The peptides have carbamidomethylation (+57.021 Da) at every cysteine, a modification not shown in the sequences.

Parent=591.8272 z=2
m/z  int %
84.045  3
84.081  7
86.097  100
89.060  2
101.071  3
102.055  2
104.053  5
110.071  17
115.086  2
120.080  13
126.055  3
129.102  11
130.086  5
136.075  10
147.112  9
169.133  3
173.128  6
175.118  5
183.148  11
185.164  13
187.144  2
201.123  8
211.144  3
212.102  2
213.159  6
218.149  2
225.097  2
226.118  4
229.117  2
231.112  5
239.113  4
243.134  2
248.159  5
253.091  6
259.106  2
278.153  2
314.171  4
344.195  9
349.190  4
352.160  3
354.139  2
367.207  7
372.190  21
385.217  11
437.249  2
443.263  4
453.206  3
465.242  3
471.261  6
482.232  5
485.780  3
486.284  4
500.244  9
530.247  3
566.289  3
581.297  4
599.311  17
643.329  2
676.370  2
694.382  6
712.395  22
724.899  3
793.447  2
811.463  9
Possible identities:
1. (pyro)-QFIVLVDHTK [99%]
Modified residues: cyclisation to pyroglutamate on the N-terminus; Calculated monoisotopic mass: 1181.6445 Da; Bond coverage: 8 of 9; Source protein: Ribose-5-phosphate isomerase A (rpiA, A0A0K2G6W0); Stretches of unproven order: Q1-F2
Labelled peaks: y1 = 147.112, y2 = 248.159, y3 = 385.217, y4 = 500.244, y5 = 599.311, y6 = 712.395, y7 = 811.463, b2 = 259.106, b3 = 372.190, b4 = 471.261, y1-H2O = 129.102, y1-NH3 = 130.086, y3-H2O = 367.207, y4-H2O = 482.232, y5-H2O = 581.297, y6-H2O = 694.382, y7-H2O = 793.447, a1 = 84.045, a2 = 231.112, a3 = 344.195, a4 = 443.263, IV-CO internal = 185.164, IV internal = 213.159, DH-CO internal = 225.097, HT internal = 239.113, DH internal = 253.091, VDH internal = 352.160, DHT internal = 354.139, VDHT internal = 453.206, LVDH internal = 465.242, immonium K-NH3 = 84.081, immonium L/I = 86.097, immonium Q = 101.071, immonium H = 110.071, immonium F = 120.080

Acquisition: The sample was prepared from Nitrospira moscoviensis. Sample conditions: run type: fraction series; strain: M-1; genome: NZ_CP011801.1; material: cells; medium: NOB mineral salts medium with nitrite; setting: membrane bioreactor, steady state; extract: soluble protein fraction, high pH reversed-phase fractionated; fraction: high pH fraction 6. The proteins were cleaved with trypsin. The spectra were recorded on Q Exactive.